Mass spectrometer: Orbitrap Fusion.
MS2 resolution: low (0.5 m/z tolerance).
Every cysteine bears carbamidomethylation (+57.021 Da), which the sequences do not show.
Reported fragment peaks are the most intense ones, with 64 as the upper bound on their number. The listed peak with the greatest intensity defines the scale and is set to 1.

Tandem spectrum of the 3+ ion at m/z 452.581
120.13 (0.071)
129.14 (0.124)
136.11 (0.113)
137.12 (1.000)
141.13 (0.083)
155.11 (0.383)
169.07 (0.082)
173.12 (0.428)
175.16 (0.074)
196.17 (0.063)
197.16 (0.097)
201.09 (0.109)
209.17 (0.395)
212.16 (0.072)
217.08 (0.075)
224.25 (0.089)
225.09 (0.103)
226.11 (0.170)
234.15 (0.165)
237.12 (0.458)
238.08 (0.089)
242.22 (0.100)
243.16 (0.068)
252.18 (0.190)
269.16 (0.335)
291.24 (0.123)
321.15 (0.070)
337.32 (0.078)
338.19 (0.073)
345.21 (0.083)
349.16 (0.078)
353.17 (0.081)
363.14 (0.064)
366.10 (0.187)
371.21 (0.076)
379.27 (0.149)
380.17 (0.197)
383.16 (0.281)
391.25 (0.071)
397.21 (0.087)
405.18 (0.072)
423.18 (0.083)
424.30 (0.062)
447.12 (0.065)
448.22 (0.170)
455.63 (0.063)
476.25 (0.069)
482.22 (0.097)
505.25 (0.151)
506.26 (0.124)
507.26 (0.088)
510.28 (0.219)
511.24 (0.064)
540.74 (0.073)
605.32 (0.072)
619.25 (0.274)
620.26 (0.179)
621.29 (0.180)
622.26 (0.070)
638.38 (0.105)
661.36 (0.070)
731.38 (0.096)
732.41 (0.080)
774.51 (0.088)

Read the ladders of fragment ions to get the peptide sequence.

A neutral mass of 1354.721 Da follows from the precursor at m/z 452.581 with charge 3+.

Beginning at water plus a proton (19.018), read the y ions from the C-terminus:
y 155.11: +136.09 = residues left unassigned
y 269.16: +114.05 = N
y 397.21: +128.05 = K/Q
y 510.28: +113.07 = L/I
y 638.38: +128.10 = K/Q
From the final y ion to the full peptide (MH+): 717.35 = residues left unassigned

Starting from a proton (1.007), the b series reads from the N-terminus:
b2 237.12: +236.11 = perhaps H + V (order unknown)
b4 391.25: +154.13 = perhaps G + P (order unknown)
b5 448.22: +56.97 = G
b6 505.25: +57.03 = G
b7 619.25: +114.00 = N

From b 619.25, y 638.38 and the neutral mass: 99.11 = V

From these steps alone: [236.11][154.13]GGNV(K/Q)L(K/Q)N[136.09]. Each L may be isoleucine.

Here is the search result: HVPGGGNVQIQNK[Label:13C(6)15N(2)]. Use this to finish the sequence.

HV weighs 236.127, for the gap of 236.11.
PG weighs 154.074, for the gap of 154.13.
K[Label:13C(6)15N(2)] weighs 136.109, for the gap of 136.09.
Total: 1354.720 Da calculated, 1354.721 Da from the precursor.

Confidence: 0.99
Peak identities: 137.12 y1-H2O; 237.12 b2; 209.17 a2; 155.11 y1; 269.16 y2; 619.25 b7; 510.28 y4; 380.17 y3-NH3; 252.18 y2-NH3; 621.29 y5-NH3; 448.22 b5; 505.25 b6; 638.38 y5; 397.21 y3; 391.25 b4; 622.26 y5-NH3 isotope; 511.24 y4 isotope; 196.17 b4++